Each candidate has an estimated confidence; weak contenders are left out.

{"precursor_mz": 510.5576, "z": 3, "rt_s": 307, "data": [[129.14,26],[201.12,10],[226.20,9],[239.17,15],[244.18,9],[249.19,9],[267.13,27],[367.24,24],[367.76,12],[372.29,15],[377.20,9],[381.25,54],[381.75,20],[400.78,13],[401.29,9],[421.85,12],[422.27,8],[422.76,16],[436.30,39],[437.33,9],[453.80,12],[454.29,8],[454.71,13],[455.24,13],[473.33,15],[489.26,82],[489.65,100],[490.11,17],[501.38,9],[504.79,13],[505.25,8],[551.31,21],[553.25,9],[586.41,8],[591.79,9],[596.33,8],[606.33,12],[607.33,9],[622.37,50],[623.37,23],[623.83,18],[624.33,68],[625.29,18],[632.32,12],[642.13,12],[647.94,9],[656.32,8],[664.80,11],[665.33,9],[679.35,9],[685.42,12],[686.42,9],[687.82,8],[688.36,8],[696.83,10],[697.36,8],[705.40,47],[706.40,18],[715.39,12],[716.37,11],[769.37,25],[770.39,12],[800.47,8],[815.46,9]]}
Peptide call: HEQSAAHM[+15.9949]ADGFGR, probability 0.99
Modified residues: oxidation on M8
Molecular formula: C62H92N22O22S
Calculated mass: 1528.6477 Da
Mass error: +2.1 ppm
Cleavages seen: 8 of 13
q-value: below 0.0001
From protein: Acetolactate synthase (Nmar_1072, A9A4J0)
Location: 52-65
Neutral mass: 1528.651 Da
Order not fixed by the main ion series: Q3-A5, G11-R14
Fragment assignments:
y4 436.30
y5 551.31
y6 622.37
y7 769.37
y8^2+ 453.80
y9^2+ 489.65
y12^2+ 632.32
y13^2+ 696.83
b2 267.13
b5 553.25
b6 624.33
b7^2+ 381.25
b8^2+ 454.71
b2-18 249.19
b3-18 377.20
b6-18 606.33
a2 239.17
a3 367.24
a6 596.33
prec-18^3+ 504.79
y4 iso1 437.33
y6 iso1 623.37
b6 iso1 625.29
y7 iso1 770.39

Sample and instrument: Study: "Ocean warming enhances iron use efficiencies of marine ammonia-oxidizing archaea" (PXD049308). Organism(s): Nitrosopumilus maritimus SCM1. Experimental condition: strain: SCM1; material: whole cells; medium: trace metal clean medium with 1 mM ammonia. Cleavage enzyme: trypsin. Spectrometer: Orbitrap Fusion. Fragment tolerance: 0.5 m/z.